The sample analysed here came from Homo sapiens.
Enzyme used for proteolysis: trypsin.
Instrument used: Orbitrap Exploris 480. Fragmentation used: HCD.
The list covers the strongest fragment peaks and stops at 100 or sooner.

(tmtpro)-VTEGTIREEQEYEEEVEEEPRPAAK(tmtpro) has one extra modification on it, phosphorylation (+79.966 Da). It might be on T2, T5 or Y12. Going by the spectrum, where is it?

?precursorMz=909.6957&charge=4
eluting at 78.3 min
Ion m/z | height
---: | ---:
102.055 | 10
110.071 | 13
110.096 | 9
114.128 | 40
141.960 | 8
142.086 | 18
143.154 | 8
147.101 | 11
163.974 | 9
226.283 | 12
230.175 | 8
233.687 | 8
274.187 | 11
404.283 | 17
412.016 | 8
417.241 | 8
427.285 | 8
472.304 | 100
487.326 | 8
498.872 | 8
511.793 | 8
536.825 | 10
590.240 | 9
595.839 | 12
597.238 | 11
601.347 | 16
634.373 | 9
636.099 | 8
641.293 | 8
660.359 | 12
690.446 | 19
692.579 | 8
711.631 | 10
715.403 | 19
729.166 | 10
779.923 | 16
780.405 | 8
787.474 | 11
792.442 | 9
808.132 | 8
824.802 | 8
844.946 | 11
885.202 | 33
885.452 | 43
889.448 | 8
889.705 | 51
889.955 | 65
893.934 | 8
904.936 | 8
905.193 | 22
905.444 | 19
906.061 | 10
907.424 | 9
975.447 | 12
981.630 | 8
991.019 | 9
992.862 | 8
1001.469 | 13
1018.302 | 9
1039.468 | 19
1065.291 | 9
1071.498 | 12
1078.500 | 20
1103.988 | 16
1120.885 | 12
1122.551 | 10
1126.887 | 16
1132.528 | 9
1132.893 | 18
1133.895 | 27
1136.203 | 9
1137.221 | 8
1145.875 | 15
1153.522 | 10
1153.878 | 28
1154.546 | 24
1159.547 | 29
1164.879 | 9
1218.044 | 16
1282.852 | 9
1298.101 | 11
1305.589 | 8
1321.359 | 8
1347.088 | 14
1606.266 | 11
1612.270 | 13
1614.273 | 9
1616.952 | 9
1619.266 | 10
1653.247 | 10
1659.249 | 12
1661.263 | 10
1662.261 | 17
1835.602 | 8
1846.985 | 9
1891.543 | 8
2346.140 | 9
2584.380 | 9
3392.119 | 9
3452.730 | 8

Y12 is the site: (tmtpro)-VTEGTIREEQEY(ph)EEEVEEEPRPAAK(tmtpro). Fits Y12, not T5: b8++ at 595.839, b9++ at 660.359 and b5 at 792.442. Modification at Y12 explains b8++ at 595.839, b9++ at 660.359 and y22+++ at 1001.469; modification at T2 does not.

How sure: 0.99
Peak annotations:
* 102.055 = immonium E
* 404.283 = b1
* 472.304 = y6++
* 536.825 = y7++
* 595.839 = b8++
* 601.347 = y8++
* 634.373 = b3
* 660.359 = b9++
* 690.446 = y4
* 715.403 = y10++
* 779.923 = y11++
* 792.442 = b5
* 885.202 = precursor-H3PO4++++
* 885.452 = precursor-H3PO4++++ isotope
* 905.193 = precursor-H2O++++
* 905.444 = precursor-NH3++++
* 1001.469 = y22+++
* 1039.468 = b14++
* 1103.988 = b15++
* 1153.522 = b16++
* 1218.044 = b17++
* 1347.088 = b19++